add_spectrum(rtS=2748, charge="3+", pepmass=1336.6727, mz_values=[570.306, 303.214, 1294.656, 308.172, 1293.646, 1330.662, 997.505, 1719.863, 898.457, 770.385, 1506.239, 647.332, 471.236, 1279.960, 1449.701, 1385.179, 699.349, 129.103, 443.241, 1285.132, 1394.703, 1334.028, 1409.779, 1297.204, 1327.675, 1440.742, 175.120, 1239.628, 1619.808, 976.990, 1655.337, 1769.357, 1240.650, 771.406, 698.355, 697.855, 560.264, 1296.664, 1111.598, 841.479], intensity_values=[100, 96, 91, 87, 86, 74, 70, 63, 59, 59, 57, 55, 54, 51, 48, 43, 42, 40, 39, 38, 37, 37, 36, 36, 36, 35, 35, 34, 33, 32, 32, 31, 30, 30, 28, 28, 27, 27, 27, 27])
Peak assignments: 175.120: y1+ | 303.214: y2+ | 1294.656: y11+ | 698.355: y12++ | 976.990: y17++ | 1285.132: y23++ | 1385.179: y25++ | 1449.701: y26++ | 1506.239: y27++ | 1619.808: y29++ | 1655.337: y30++ | 1719.863: y31++ | 1769.357: y32++ | 1279.960: y34+++ | 308.172: b3+ | 471.236: b4+ | 570.306: b5+ | 699.349: b6+ | 770.385: b7+ | 898.457: b8+ | 997.505: b9+ | 1239.628: b11+ | 443.241: a4+ | 1330.662: precursor-H2O+++
Shortlist:
1) IGHYVEAQVLESIGVDMVDESEVLTPADEVN(+0.98)HIDKR [0.35]
2) another sequence or form [0.65]

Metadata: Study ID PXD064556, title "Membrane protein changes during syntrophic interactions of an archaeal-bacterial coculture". The study's record names Nitratidesulfovibrio vulgaris str. Hildenborough and Methanococcus maripaludis S2. Recorded for this sample: treatment: monoculture; material: whole cells; medium: CCMA medium, anaerobic, 37 °C; time: stationary phase. The proteins underwent trypsin digestion. Setup: Orbitrap Exploris 480, HCD.